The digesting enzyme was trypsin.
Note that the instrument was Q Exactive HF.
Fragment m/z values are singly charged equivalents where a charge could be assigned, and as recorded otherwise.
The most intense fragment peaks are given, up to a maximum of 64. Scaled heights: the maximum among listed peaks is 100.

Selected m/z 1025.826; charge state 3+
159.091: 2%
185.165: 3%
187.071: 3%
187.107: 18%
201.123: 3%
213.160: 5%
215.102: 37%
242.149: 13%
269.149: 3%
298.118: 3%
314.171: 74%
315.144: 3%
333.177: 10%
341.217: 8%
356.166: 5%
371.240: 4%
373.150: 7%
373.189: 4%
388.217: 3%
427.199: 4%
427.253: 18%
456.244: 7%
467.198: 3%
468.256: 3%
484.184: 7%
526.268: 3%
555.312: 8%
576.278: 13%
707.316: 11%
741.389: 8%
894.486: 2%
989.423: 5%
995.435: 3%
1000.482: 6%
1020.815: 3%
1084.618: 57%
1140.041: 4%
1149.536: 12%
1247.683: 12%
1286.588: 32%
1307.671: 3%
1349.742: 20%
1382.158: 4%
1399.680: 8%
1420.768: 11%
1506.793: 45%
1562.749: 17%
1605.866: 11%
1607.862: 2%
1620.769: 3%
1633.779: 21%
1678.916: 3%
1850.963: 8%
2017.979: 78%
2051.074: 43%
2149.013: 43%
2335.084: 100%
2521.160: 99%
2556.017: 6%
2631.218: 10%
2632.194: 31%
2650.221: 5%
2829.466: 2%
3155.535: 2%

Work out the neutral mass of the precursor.
3074.456 Da, i.e. (m/z − 1.00728) × 3.

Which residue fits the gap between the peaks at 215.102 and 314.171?
The difference is 99.069, which corresponds to valine (V), residue mass 99.068.

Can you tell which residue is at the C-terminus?
Lysine (K)

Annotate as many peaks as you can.
| m/z | ion |
|---|---|
| 333.18 | y(3) +GEK |
| 576.28 | y(5) +GW |
| 707.32 | y(6) +M |
| 1149.54 | y(10) |
| 1286.59 | y(11) +H |
| 1399.68 | y(12) +I |
| 1562.75 | y(13) +Y |
| 1633.78 | y(14) +A |
| 2017.98 | y(18) |
| 2149.01 | y(19) +M |
| 2335.08 | y(21) +GE |
| 2521.16 | y(22) +W |
| 215.10 | b(2) +DV |
| 314.17 | b(3) +V |
| 427.25 | b(4) +L |
| 555.31 | b(5) +Q |
| 741.39 | b(6) +W |
| 1000.48 | y(18)-H2O 2+ |
| 2631.22 | y(23)-H2O |
| 2632.19 | y(23)-NH3 |
| 187.11 | a(2) |
| 185.17 | int VL-CO |
| 187.07 | int GE |
| 213.16 | int VL |
| 242.15 | int LQ |
| 315.14 | int QW |
| 341.22 | int VLQ |
| 373.15 | int WGE |
| 373.19 | int QIM |
| 456.24 | int PTSVA |
| 467.20 | int HSNQ |
| 159.09 | imm W |

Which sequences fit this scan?
DVVLQWGEMPTSVAYIHSNQIMGWGEK [confident]

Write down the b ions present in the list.
b2, b3, b4, b5 and b6.

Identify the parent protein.
Traf2 and NCK-interacting protein kinase (Tnik, P83510), residues 1237 to 1263.

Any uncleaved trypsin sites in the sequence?
No missed cleavages.